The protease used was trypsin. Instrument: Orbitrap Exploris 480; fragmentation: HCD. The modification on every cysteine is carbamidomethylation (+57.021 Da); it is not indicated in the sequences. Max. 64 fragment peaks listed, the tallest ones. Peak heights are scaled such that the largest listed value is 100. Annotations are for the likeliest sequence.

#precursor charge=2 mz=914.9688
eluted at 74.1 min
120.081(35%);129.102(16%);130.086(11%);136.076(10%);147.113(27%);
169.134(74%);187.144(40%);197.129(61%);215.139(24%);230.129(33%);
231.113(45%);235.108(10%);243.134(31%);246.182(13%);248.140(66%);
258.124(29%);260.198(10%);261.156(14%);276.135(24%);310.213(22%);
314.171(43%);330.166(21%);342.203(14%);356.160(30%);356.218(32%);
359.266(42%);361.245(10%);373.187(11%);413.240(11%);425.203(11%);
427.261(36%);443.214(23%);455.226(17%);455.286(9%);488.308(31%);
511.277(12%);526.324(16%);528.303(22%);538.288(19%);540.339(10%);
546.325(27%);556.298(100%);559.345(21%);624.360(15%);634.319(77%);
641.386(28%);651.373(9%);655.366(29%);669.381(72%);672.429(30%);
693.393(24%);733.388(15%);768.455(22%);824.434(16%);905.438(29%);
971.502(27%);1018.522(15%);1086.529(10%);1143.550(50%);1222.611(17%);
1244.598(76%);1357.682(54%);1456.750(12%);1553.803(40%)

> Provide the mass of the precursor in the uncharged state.
Neutral mass: 1827.923 Da; formula: (m/z − 1.00728) × 2.

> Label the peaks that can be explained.
147.113  y1
260.198  y2
361.245  y3
546.325  y5
693.393  y6
824.434  y7
971.502  y8
1086.529  y9
1143.550  y10
1244.598  y11
1357.682  y12
1456.750  y13
1553.803  y14
276.135  b2
373.187  b3
129.102  y1-H2O
130.086  y1-NH3
258.124  b2-H2O
356.160  b3-NH3
455.226  b4-NH3
248.140  a2
310.213  internal PVL
120.081  Imm-F

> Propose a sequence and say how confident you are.
  QFPVLTGDFMFGQTLK | confident

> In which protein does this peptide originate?
Uncharacterized protein (GQ588_09490, A0A857DK65), residues 94 to 109.

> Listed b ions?
b2 and b3.

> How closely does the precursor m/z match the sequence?
Since the calculated m/z is 914.9687, the error works out to +0.1 ppm.